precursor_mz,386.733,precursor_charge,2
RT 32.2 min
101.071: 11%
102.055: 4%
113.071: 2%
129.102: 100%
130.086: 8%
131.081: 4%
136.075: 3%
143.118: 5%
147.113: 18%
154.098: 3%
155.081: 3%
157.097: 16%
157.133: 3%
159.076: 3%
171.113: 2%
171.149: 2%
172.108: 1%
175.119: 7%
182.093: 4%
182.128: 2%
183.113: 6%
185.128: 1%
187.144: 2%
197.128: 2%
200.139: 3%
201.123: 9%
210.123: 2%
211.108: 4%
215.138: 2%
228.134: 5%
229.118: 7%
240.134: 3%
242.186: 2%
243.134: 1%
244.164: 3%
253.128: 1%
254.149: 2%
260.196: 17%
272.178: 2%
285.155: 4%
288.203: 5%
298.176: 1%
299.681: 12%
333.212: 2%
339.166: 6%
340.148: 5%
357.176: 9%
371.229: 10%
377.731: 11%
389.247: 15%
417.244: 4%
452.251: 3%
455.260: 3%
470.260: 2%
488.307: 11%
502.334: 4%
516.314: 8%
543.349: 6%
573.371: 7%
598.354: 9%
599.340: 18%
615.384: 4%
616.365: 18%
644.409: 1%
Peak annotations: immonium Q 101.071, immonium E 102.055, a2 129.102, y1-NH3 130.086, y1 147.113, b2 157.097, VQ-CO internal 200.139, VE-CO internal 201.123, VE-H2O internal 211.108, EI-CO internal 215.138, VQ internal 228.134, VE internal 229.118, y2-H2O 242.186, EI internal 243.134, y2 260.196, b3 285.155, y5-H2O²⁺ 299.681, QVE-H2O internal 339.166, QVE internal 357.176, y3-H2O 371.229, QVEI internal 470.260, y4 488.307, y5-H2O 598.354, y5-NH3 599.340, y5 616.365
Best candidate: GVQVEIK
Confidence: 0.95
Lower-ranked matches: -
Modifications: none
Molecular formula: C34H61N9O11
Theoretical neutral mass: 771.4491 Da
Residues whose order the peaks leave open: G1-V2, V4-E5

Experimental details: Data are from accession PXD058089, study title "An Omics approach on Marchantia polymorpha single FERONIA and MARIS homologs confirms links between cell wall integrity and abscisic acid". The biological source of the sample is Marchantia polymorpha. Experimental condition: run type: fraction series; material: thallus with rhizoids; pooled conditions: Tak-1, Tak-2, Mpfer-1, Mpmri-1; extract: strong cation exchange fractionation; fraction: SCX fraction 5. The proteins were cleaved with trypsin. Mass spectrometer Q Exactive Plus, fragmentation HCD.